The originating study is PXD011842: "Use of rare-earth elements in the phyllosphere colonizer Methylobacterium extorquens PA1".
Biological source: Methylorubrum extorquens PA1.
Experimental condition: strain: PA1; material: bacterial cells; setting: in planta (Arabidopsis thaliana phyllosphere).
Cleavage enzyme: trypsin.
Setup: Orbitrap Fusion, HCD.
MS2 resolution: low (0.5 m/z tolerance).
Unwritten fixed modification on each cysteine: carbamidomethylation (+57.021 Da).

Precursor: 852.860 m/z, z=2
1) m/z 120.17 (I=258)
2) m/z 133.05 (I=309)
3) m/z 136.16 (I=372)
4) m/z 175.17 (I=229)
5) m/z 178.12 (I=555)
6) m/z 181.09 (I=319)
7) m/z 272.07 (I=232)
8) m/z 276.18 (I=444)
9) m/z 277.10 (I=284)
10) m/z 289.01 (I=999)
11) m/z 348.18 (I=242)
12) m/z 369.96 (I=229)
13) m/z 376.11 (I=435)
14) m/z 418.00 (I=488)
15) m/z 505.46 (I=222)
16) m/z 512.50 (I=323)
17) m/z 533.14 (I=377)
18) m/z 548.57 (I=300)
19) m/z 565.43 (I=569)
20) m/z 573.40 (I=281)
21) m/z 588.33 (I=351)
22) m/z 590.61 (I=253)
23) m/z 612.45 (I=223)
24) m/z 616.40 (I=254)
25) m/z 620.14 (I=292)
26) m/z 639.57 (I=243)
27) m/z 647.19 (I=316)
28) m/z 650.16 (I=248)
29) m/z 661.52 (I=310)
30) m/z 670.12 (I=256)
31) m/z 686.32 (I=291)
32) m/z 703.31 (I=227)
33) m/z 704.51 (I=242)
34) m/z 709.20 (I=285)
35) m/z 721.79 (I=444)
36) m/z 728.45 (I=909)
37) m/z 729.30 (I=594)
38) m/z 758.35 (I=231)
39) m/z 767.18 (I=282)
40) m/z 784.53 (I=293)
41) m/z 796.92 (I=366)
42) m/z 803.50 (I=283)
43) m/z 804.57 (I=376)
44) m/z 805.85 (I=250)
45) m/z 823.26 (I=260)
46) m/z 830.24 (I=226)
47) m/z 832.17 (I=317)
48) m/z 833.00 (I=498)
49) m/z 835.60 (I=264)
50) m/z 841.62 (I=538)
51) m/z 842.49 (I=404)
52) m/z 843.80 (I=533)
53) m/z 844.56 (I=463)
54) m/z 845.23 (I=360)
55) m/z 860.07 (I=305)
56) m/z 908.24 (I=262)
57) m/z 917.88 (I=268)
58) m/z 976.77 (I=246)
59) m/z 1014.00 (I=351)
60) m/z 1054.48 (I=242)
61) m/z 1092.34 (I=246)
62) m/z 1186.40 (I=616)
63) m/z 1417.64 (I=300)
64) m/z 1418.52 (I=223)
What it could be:
1. CQSCDNVLYFENR (0.99)
Matched intensity: 29%
Bonds covered: 7 of 12
Order not fixed by the main ion series: C1-S3, C4-D5, N6-V7, E11-N12
Marked peaks: b2 or y2 at 289.01; y5 at 728.45; y4 at 565.43; y6 at 841.62; prec-H2O++ at 843.80; y3 at 418.00; b3 at 376.11; immonium Y at 136.16; a1 at 133.05; immonium F at 120.17; y8 at 1054.48; a3 at 348.18; b2-NH3 at 272.07; y1 at 175.17